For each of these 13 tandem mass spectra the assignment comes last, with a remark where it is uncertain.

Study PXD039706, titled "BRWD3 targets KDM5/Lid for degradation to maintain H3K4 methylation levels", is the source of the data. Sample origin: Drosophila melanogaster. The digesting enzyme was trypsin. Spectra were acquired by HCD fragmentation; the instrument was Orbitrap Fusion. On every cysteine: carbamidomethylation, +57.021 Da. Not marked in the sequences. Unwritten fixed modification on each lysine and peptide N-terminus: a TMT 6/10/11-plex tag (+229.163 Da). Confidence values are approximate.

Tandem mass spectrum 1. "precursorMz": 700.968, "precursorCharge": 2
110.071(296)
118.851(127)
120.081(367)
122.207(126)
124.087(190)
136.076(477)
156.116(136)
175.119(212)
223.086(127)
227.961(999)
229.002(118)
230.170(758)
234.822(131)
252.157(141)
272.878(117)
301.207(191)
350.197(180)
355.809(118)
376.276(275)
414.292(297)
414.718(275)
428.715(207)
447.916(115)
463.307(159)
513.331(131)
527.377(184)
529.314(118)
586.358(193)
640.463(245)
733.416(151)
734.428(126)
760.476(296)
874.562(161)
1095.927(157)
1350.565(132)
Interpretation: ALLLPLSSK as its M+1 isotope 99%
Modified residues: only the fixed ones | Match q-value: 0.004 | Residues the ladder does not order: P5-S7
Fragment matches:
230.170 whole tag
301.207 b1
376.276 y1
414.292 b2
463.307 y2
527.377 b3
640.463 b4
760.476 y5

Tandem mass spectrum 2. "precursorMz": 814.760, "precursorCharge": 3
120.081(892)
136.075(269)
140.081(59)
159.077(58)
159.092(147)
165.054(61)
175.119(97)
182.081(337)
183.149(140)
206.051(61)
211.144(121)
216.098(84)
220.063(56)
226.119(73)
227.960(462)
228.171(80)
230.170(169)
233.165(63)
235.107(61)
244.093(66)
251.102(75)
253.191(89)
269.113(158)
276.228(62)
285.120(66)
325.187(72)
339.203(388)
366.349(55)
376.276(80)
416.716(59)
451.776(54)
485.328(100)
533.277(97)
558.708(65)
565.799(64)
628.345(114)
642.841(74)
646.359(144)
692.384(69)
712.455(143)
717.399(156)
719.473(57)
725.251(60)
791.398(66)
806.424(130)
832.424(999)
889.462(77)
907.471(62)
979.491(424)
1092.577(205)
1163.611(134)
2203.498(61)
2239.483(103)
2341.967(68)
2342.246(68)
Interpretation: DSTLADFIAPLQITVGSAGSSY 90%
Modified residues: only the fixed ones | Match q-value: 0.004 | Taxon: Drosophila melanogaster | Peptide ends: one end was not made by the enzyme | Residues the ladder does not order: D1-T3, P10-S20
Fragment matches:
120.081 immonium F
136.075 immonium Y
159.077 int(SA)
182.081 y1
183.149 int(PL-28)
211.144 int(PL)
216.098 int(GSA)
230.170 whole tag
251.102 y2-18
269.113 y2
339.203 int(PLQ)
533.277 b3
628.345 b4-18
646.359 b4
717.399 b5
832.424 b6
979.491 b7
1092.577 b8
1163.611 b9

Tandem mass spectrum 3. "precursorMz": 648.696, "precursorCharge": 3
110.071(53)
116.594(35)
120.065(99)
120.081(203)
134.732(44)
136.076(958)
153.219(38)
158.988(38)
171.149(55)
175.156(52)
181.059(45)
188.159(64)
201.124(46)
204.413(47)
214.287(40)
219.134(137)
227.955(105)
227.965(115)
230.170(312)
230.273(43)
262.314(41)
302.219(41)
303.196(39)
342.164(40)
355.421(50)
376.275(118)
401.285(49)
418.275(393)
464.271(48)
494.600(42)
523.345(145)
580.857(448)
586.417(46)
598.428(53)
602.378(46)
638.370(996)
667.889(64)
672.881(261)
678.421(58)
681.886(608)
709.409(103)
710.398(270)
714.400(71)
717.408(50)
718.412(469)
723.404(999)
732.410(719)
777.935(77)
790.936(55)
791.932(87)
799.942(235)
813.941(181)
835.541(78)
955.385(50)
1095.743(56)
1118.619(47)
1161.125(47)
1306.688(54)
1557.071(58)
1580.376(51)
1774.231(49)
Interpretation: TFKPLDDSTYVVT 99%
Modified residues: only the fixed ones | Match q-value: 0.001 | Taxon: Drosophila melanogaster | Peptide ends: one end was not made by the enzyme | Residues the ladder does not order: T1-K3, P4-L5
Fragment matches:
120.065 y1
120.081 immonium F
136.076 immonium Y
201.124 y2-18
219.134 y2
230.170 whole tag
418.275 b3(2+)
523.345 b5(2+)
580.857 b6(2+)
638.370 b7(2+)
672.881 b8-18(2+)
681.886 b8(2+)
723.404 b9-18(2+)
732.410 b9(2+)
813.941 b10(2+)
835.541 b3

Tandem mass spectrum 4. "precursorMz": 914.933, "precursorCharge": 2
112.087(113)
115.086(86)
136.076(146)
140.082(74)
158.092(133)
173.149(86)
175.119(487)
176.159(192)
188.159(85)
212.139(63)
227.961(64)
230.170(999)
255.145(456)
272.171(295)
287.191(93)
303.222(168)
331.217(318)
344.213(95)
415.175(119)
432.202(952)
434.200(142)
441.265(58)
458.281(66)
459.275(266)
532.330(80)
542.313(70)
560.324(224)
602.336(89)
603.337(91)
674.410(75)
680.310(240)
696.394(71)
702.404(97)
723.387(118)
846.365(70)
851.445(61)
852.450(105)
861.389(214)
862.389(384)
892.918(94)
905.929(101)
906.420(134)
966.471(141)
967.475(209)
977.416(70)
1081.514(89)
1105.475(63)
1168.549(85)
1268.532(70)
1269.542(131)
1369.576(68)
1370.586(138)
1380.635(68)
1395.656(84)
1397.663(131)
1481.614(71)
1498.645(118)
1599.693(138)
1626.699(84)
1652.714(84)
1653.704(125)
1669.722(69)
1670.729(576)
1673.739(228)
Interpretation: TQTYQDNSLDCPR as its M+2 isotope 99%
Modified residues: only the fixed ones | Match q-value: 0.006 | Taxon: Drosophila melanogaster | Residues the ladder does not order: N7-D10
Fragment matches:
112.087 immonium R-17
136.076 immonium Y
158.092 y1-17
175.119 y1
230.170 whole tag
255.145 y2-17
272.171 y2
303.222 a1
331.217 b1
415.175 y3-17
432.202 y3
441.265 b2-18
459.275 b2
532.330 a3
542.313 b3-18
560.324 b3
723.387 b4
851.445 b5
852.450 b5 13C
861.389 y7
862.389 y7 13C
966.471 b6
967.475 b6 13C
1395.656 b10

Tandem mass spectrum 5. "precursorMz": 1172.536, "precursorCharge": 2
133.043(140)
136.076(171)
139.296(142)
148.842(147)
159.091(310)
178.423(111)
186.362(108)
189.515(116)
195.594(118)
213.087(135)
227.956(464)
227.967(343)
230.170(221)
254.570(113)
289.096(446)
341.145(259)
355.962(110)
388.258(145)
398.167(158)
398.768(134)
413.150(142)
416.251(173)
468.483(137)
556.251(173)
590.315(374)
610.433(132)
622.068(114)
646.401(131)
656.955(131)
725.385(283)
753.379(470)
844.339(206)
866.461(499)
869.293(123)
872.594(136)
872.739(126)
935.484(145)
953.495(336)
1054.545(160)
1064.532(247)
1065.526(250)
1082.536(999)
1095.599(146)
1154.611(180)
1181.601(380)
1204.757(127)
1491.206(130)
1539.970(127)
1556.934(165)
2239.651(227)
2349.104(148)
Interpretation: WSSYISEVPDQGWCGASW 80%
Fragment matches:
133.043 immonium C(cam)
136.076 immonium Y
159.091 immonium W
230.170 whole tag
289.096 int(CGA)
341.145 int(PDQ)
388.258 a1
398.167 int(PDQG)
416.251 b1
590.315 b3
725.385 a4
753.379 b4
866.461 b5
935.484 b6-18
953.495 b6
1054.545 a7
1064.532 b7-18
1082.536 b7
1181.601 b8

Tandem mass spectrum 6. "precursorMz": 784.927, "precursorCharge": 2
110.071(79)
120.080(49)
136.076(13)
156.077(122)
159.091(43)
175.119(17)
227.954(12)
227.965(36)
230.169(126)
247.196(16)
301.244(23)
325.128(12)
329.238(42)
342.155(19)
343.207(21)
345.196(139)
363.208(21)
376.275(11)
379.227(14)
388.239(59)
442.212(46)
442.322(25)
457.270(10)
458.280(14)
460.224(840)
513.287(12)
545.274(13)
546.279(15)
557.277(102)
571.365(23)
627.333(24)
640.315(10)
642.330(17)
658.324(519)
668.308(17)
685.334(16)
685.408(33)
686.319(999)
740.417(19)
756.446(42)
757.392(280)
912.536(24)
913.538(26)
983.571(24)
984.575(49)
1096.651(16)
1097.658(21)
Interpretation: VLNEAVGALMWH 90%
Modified residues: only the fixed ones | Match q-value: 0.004 | Taxon: Drosophila melanogaster | Peptide ends: one end was not made by the enzyme | Residues the ladder does not order: N3-E4, V6-G7
Fragment matches:
110.071 immonium H
156.077 y1
159.091 immonium W
230.169 whole tag
301.244 a1
329.238 b1
342.155 y2
442.322 b2
685.408 b4
756.446 b5
912.536 b7
913.538 b7 13C
983.571 b8
1096.651 b9
1097.658 b9 13C

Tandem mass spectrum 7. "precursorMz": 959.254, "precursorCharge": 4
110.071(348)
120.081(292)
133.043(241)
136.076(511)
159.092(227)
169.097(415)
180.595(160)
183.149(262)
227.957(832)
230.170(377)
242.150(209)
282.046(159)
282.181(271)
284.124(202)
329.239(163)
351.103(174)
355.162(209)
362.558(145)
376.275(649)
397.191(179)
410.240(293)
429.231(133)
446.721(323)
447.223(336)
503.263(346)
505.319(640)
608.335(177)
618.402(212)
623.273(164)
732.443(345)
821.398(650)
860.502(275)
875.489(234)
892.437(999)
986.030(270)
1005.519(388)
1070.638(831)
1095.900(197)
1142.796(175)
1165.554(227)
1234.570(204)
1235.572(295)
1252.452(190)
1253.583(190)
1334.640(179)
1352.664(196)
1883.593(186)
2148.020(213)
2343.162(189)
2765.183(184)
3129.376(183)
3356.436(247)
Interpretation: NQYGEAICSVYIQPEGAPM[Oxidation]PALQPIQNLEK as its M+1 isotope 60% or NQYGEAICSVYIQPEGAP[Oxidation]MPALQPIQNLEK as its M+1 isotope 10% or NQYGEAICSVYIQPEGAPMP[Oxidation]ALQPIQNLEK as its M+1 isotope 10% or NQYGEAICSVYIQP[Oxidation]EGAPMPALQPIQNLEK as its M+1 isotope 10%
Taxon: Drosophila melanogaster
Fragment matches for the leading candidate:
133.043 immonium C(cam)
136.076 immonium Y
169.097 int(AP)
230.170 whole tag
242.150 int(IQ)
282.181 int(PAL)
284.124 int(PEG)
355.162 int(QPE)
376.275 y1
410.240 int(PALQ)
505.319 y2
618.402 y3
732.443 y4
821.398 b5
860.502 y5
892.437 b6
1005.519 b7
1070.638 y7
1165.554 b8
1234.570 b9-18
1235.572 b9-18 13C

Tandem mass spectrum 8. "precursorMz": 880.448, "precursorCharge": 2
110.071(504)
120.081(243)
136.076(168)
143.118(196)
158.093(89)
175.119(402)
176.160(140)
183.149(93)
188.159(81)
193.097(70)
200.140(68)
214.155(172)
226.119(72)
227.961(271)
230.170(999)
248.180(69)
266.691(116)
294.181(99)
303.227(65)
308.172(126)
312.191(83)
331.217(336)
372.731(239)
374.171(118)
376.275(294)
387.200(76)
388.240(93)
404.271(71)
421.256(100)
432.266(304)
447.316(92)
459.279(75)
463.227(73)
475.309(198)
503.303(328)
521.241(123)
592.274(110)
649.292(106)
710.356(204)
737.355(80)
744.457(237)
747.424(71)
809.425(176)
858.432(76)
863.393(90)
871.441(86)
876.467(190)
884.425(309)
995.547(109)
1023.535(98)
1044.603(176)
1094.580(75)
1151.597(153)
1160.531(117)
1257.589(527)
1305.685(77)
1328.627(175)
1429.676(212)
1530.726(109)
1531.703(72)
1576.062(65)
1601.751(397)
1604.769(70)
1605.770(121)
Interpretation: TTAPFEFAGPYSSR 99%
Modified residues: only the fixed ones | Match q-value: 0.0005 | Taxon: Drosophila melanogaster | Peptide ends: one end was not made by the enzyme | Residues the ladder does not order: P10-S13
Fragment matches:
120.081 immonium F
136.076 immonium Y
158.093 y1-17
175.119 y1
226.119 int(AGP)
230.170 whole tag
303.227 a1
331.217 b1
374.171 int(PFE)
404.271 a2
432.266 b2
475.309 a3
503.303 b3
521.241 int(PFEF)
592.274 y5-17
649.292 y6-17
737.355 y7
747.424 b5
871.441 precursor-18(2+)
876.467 b6
884.425 y8
995.547 a7
1023.535 b7
1094.580 b8
1151.597 b9
1160.531 y10
1257.589 y11
1328.627 y12
1429.676 y13

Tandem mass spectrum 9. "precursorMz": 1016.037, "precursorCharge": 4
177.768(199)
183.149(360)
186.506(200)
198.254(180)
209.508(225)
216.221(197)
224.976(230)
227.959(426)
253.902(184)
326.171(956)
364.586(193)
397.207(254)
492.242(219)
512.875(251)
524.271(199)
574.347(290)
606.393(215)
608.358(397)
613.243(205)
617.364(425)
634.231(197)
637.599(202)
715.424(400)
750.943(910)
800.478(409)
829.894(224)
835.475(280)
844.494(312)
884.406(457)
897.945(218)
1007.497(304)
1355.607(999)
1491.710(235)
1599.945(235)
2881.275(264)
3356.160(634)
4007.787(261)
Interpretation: KTSSGVQSPVAVSPTPIDAPIDVPDSTAPEEEQPR as its M+1 isotope 60%
Fragment matches:
326.171 int(PID)
397.207 int(PIDA)
524.271 int(PTPID)
608.358 b8-18(2+)
613.243 int(PEEEQ)
617.364 b8(2+)
715.424 b10(2+)
750.943 b11(2+)
800.478 b12(2+)
835.475 b13-17(2+)
884.406 y7
1355.607 y12
1599.945 b12

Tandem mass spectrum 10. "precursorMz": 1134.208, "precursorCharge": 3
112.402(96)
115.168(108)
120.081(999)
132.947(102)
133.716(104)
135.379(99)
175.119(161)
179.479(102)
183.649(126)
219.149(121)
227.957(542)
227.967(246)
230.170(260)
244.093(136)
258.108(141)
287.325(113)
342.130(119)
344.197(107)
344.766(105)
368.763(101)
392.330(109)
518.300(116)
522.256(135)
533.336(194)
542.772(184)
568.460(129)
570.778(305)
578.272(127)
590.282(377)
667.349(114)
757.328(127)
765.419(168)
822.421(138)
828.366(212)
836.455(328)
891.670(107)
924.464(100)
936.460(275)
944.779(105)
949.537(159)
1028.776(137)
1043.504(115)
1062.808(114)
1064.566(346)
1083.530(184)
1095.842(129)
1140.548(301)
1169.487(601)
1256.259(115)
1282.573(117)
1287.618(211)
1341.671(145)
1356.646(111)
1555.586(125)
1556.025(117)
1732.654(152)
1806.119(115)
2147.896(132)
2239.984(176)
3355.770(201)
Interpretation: FTETNNFGFVALDIMSTLPEDAGTYTCR as its M+1 isotope 90%
Modified residues: only the fixed ones | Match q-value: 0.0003 | Taxon: Drosophila melanogaster | Residues the ladder does not order: F1-N5, V10-T17, P19-D21, G23-C27
Fragment matches:
120.081 immonium F
175.119 y1
230.170 whole tag
244.093 int(DAG)
342.130 int(PED)
757.328 y6
822.421 b5
828.366 y7
936.460 b6
1083.530 b7
1140.548 b8
1169.487 y10
1282.573 y11
1287.618 b9

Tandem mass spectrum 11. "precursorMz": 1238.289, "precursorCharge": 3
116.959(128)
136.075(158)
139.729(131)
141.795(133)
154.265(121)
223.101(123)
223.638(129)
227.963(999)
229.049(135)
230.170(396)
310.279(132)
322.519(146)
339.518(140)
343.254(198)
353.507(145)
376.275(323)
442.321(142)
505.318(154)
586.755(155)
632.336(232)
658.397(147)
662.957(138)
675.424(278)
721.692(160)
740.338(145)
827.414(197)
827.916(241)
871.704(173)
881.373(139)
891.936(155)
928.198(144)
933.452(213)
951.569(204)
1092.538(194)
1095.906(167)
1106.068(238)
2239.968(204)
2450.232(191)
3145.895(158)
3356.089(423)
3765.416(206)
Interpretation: FRPNIYQDFQDETIADYETGQLYGLEK as its M+1 isotope 80% or FRPNIYQDFQDETIADYETGQ[Deamidated]LYGLEK 10%
Fragment matches for the leading candidate:
136.075 immonium Y
230.170 whole tag
376.275 y1
505.318 y2
632.336 b8(2+)
658.397 y4-17
675.424 y4
827.414 b11(2+)
827.916 b11(2+) 13C
891.936 b12(2+)
933.452 b13-18(2+)
951.569 y6

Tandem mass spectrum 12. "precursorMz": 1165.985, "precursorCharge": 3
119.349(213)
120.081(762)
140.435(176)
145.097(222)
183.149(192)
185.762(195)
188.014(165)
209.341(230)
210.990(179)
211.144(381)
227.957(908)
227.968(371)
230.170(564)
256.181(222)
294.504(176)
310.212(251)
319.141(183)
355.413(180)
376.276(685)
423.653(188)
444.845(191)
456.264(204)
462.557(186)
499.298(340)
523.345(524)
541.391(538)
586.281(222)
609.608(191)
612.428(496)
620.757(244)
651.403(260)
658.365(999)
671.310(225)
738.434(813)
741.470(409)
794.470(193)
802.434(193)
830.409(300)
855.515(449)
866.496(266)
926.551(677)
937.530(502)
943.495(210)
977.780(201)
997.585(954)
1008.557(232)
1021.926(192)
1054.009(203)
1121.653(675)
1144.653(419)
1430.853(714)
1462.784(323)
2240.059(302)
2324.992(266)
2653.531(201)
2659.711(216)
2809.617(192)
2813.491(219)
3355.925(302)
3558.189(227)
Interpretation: VLVAENAAFNGFTAESLTPLVLAAQSQFK as its M+1 isotope 99%
Modified residues: only the fixed ones | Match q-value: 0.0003 | Taxon: Drosophila melanogaster | Residues the ladder does not order: V1-V3, N10-F12, T13-T18, P19-V21
Fragment matches:
120.081 immonium F
183.149 int(PL-28)
211.144 int(PL)
230.170 whole tag
310.212 int(PLV)
319.141 int(FNG)
376.276 y1
523.345 y2
541.391 b3
612.428 b4
651.403 y3
738.434 y4
741.470 b5
855.515 b6
866.496 y5
926.551 b7
937.530 y6
997.585 b8
1008.557 y7
1121.653 y8
1144.653 b9
1430.853 y11
1462.784 b12

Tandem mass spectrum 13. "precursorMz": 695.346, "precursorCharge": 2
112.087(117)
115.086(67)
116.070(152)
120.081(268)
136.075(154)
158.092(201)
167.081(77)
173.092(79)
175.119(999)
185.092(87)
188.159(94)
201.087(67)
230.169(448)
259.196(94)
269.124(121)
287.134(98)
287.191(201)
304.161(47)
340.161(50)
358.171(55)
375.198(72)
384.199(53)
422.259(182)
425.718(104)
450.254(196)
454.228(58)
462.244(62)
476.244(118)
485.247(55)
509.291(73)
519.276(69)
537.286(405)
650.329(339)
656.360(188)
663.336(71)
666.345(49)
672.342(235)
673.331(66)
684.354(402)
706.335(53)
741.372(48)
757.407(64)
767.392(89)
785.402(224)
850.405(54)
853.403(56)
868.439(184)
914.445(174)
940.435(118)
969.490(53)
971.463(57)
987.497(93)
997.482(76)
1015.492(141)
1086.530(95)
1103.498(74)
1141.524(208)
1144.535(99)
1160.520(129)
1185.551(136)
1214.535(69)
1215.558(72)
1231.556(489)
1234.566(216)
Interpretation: GYSFTT[Formyl]TAER 85% or GYSFTTT[Formyl]AER 5%
Modified residues: formylation on T6 | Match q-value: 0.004 | Residues the ladder does not order: none
Fragment matches for the leading candidate:
112.087 immonium R-17
120.081 immonium F
136.075 immonium Y
158.092 y1-17
173.092 int(TA)
175.119 y1
201.087 int(AE)
230.169 whole tag
259.196 a1
287.134 y2-17
287.191 b1
304.161 y2
358.171 y3-17
375.198 y3
422.259 a2
450.254 b2
476.244 y4
509.291 a3
519.276 b3-18
537.286 b3
656.360 a4
666.345 b4-18
684.354 b4
706.335 y6
757.407 a5
767.392 b5-18
785.402 b5
853.403 y7
914.445 b6
940.435 y8
987.497 a7
997.482 b7-18
1015.492 b7
1086.530 b8
1103.498 y9